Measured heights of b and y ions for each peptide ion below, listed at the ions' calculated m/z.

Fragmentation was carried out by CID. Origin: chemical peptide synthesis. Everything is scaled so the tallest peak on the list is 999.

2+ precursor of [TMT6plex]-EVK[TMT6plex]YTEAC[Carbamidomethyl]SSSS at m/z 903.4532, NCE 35
```text
Mz=850.932 | intensity=999 | label=b11^2
Mz=807.416 | intensity=609 | label=b10^2
Mz=763.900 | intensity=539 | label=b9^2
Mz=604.850 | intensity=440 | label=b6^2
Mz=720.384 | intensity=410 | label=b8^2
Mz=640.369 | intensity=290 | label=b7^2
Mz=815.539 | intensity=210 | label=b3
Mz=1208.693 | intensity=190 | label=b6
Mz=1279.730 | intensity=180 | label=b7
Mz=1079.650 | intensity=120 | label=b5
Mz=978.602 | intensity=110 | label=b4
Mz=674.816 | intensity=100 | label=y10^2
Mz=828.304 | intensity=90 | label=y8
Mz=1447.694 | intensity=90 | label=y11
Mz=1348.625 | intensity=80 | label=y10
Mz=359.213 | intensity=70 | label=b1
Mz=458.281 | intensity=60 | label=b2
Mz=724.350 | intensity=60 | label=y11^2
Mz=527.177 | intensity=50 | label=y5
Mz=598.214 | intensity=40 | label=y6
Mz=1439.760 | intensity=40 | label=b8
Mz=727.256 | intensity=30 | label=y7
Mz=991.367 | intensity=30 | label=y9
Mz=1526.792 | intensity=20 | label=b9
Mz=1613.825 | intensity=10 | label=b10
```

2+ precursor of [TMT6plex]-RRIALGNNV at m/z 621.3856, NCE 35
```text
Mz=562.846 | intensity=999 | label=b8^2
Mz=542.372 | intensity=130 | label=b2
Mz=505.825 | intensity=100 | label=b7^2
Mz=856.500 | intensity=50 | label=y8
Mz=386.271 | intensity=30 | label=b1
Mz=420.292 | intensity=30 | label=b5^2
Mz=448.803 | intensity=30 | label=b6^2
Mz=516.278 | intensity=20 | label=y5
Mz=363.750 | intensity=10 | label=b4^2
Mz=587.315 | intensity=10 | label=y6
Mz=655.456 | intensity=10 | label=b3
Mz=700.399 | intensity=10 | label=y7
Mz=726.494 | intensity=10 | label=b4
Mz=839.578 | intensity=10 | label=b5
```

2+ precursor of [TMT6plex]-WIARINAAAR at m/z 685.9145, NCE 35
```text
Mz=1196.710 | intensity=999 | label=b9
Mz=598.859 | intensity=624 | label=b9^2
Mz=563.340 | intensity=500 | label=b8^2
Mz=416.250 | intensity=458 | label=b1
Mz=492.303 | intensity=333 | label=b6^2
Mz=615.357 | intensity=333 | label=y6
Mz=529.334 | intensity=291 | label=b2
Mz=600.371 | intensity=291 | label=b3
Mz=527.822 | intensity=250 | label=b7^2
Mz=388.230 | intensity=208 | label=y4
Mz=1125.673 | intensity=208 | label=b8
Mz=756.472 | intensity=166 | label=b4
Mz=502.273 | intensity=125 | label=y5
Mz=983.599 | intensity=125 | label=b6
Mz=478.293 | intensity=83 | label=y9^2
Mz=842.495 | intensity=83 | label=y8
Mz=955.580 | intensity=83 | label=y9
Mz=317.193 | intensity=42 | label=y3
Mz=771.458 | intensity=42 | label=y7
Mz=869.556 | intensity=42 | label=b5
Mz=1054.636 | intensity=42 | label=b7
```

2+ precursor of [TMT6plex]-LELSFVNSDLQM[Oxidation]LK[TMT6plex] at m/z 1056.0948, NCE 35
```text
Mz=1234.652 | intensity=999 | label=b9
Mz=918.550 | intensity=749 | label=b6
Mz=819.481 | intensity=549 | label=b5
Mz=877.538 | intensity=549 | label=y5
Mz=472.297 | intensity=500 | label=b2
Mz=1193.640 | intensity=483 | label=y8
Mz=1032.593 | intensity=433 | label=b7
Mz=585.381 | intensity=400 | label=b3
Mz=672.413 | intensity=400 | label=b4
Mz=376.276 | intensity=333 | label=y1
Mz=1292.708 | intensity=316 | label=y9
Mz=1475.794 | intensity=283 | label=b11
Mz=1526.809 | intensity=283 | label=y11
Mz=1347.736 | intensity=250 | label=b10
Mz=992.565 | intensity=200 | label=y6
Mz=489.360 | intensity=183 | label=y2
Mz=1079.597 | intensity=166 | label=y7
Mz=1439.777 | intensity=166 | label=y10
Mz=820.450 | intensity=150 | label=y12^2
Mz=1735.914 | intensity=150 | label=b13
Mz=764.454 | intensity=133 | label=y4
Mz=1119.625 | intensity=133 | label=b8
Mz=1639.893 | intensity=117 | label=y12
Mz=343.254 | intensity=100 | label=b1
Mz=636.395 | intensity=100 | label=y3
Mz=1622.830 | intensity=83 | label=b12
Mz=1768.935 | intensity=83 | label=y13
```

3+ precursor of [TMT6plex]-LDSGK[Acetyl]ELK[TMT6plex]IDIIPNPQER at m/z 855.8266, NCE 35
```text
Mz=800.472 | intensity=999 | label=b10^2
Mz=913.556 | intensity=340 | label=b12^2
Mz=966.537 | intensity=320 | label=y8
Mz=740.369 | intensity=260 | label=y6
Mz=686.416 | intensity=250 | label=b8^2
Mz=1054.599 | intensity=240 | label=y16^2
Mz=742.958 | intensity=170 | label=b9^2
Mz=832.998 | intensity=150 | label=y12^2
Mz=458.281 | intensity=140 | label=b2
Mz=1081.564 | intensity=100 | label=y9
Mz=1112.113 | intensity=100 | label=y17^2
Mz=1196.180 | intensity=90 | label=b17^2
Mz=776.456 | intensity=70 | label=y11^2
Mz=901.483 | intensity=70 | label=b6
Mz=1194.648 | intensity=60 | label=y10
Mz=529.273 | intensity=50 | label=y4
Mz=772.440 | intensity=50 | label=b5
Mz=1014.567 | intensity=50 | label=b7
Mz=1019.103 | intensity=40 | label=b14^2
Mz=343.254 | intensity=30 | label=b1
Mz=643.316 | intensity=30 | label=y5
Mz=857.014 | intensity=30 | label=b11^2
Mz=897.520 | intensity=30 | label=y13^2
Mz=545.313 | intensity=20 | label=b3
Mz=602.335 | intensity=20 | label=b4
Mz=962.082 | intensity=20 | label=b13^2
Mz=1011.083 | intensity=10 | label=y15^2
Mz=1131.659 | intensity=10 | label=b16^2
Mz=1371.825 | intensity=10 | label=b8
```

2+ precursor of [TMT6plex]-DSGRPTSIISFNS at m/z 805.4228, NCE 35
```text
Mz=752.901 | intensity=999 | label=b12^2
Mz=695.880 | intensity=410 | label=b11^2
Mz=345.197 | intensity=350 | label=b1
Mz=1265.648 | intensity=260 | label=y12
Mz=622.346 | intensity=240 | label=b10^2
Mz=578.830 | intensity=200 | label=b9^2
Mz=1156.652 | intensity=150 | label=b9
Mz=645.352 | intensity=130 | label=b4
Mz=522.288 | intensity=120 | label=b8^2
Mz=1043.568 | intensity=100 | label=b8
Mz=767.393 | intensity=90 | label=y7
Mz=465.746 | intensity=60 | label=b7^2
Mz=742.405 | intensity=60 | label=b5
Mz=1243.684 | intensity=60 | label=b10
Mz=1178.616 | intensity=50 | label=y11
Mz=1390.753 | intensity=50 | label=b11
Mz=561.301 | intensity=40 | label=y10^2
Mz=633.328 | intensity=40 | label=y12^2
Mz=680.361 | intensity=40 | label=y6
Mz=930.484 | intensity=40 | label=b7
Mz=965.494 | intensity=40 | label=y9
Mz=432.229 | intensity=30 | label=b2
Mz=567.277 | intensity=30 | label=y5
Mz=843.452 | intensity=30 | label=b6
Mz=868.441 | intensity=30 | label=y8
Mz=1121.595 | intensity=30 | label=y10
Mz=489.251 | intensity=20 | label=b3
Mz=589.812 | intensity=20 | label=y11^2
Mz=454.193 | intensity=10 | label=y4
```

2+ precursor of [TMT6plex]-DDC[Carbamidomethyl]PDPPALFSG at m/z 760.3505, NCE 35
```text
Mz=832.334 | intensity=999 | label=b5
Mz=688.366 | intensity=686 | label=y7
Mz=1210.561 | intensity=568 | label=b9
Mz=1097.477 | intensity=353 | label=b8
Mz=345.197 | intensity=314 | label=b1
Mz=717.307 | intensity=176 | label=b4
Mz=1175.504 | intensity=176 | label=y11
Mz=310.140 | intensity=157 | label=y3
Mz=620.255 | intensity=157 | label=b3
Mz=900.446 | intensity=137 | label=y9
Mz=423.224 | intensity=98 | label=y4
Mz=1060.477 | intensity=98 | label=y10
Mz=591.314 | intensity=78 | label=y6
Mz=803.393 | intensity=59 | label=y8
Mz=929.387 | intensity=59 | label=b6
Mz=460.224 | intensity=39 | label=b2
Mz=494.261 | intensity=20 | label=y5
```

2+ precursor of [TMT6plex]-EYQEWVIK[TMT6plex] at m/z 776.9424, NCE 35
```text
Mz=489.360 | intensity=999 | label=y2
Mz=376.276 | intensity=714 | label=y1
Mz=1064.525 | intensity=659 | label=b6
Mz=1177.609 | intensity=648 | label=b7
Mz=650.335 | intensity=593 | label=b3
Mz=965.457 | intensity=527 | label=b5
Mz=359.213 | intensity=450 | label=b1
Mz=1194.672 | intensity=428 | label=y7
Mz=588.428 | intensity=417 | label=y3
Mz=903.550 | intensity=307 | label=y5
Mz=522.276 | intensity=263 | label=b2
Mz=1031.609 | intensity=252 | label=y6
Mz=516.308 | intensity=66 | label=y6^2
Mz=779.377 | intensity=44 | label=b4
Mz=597.840 | intensity=11 | label=y7^2
```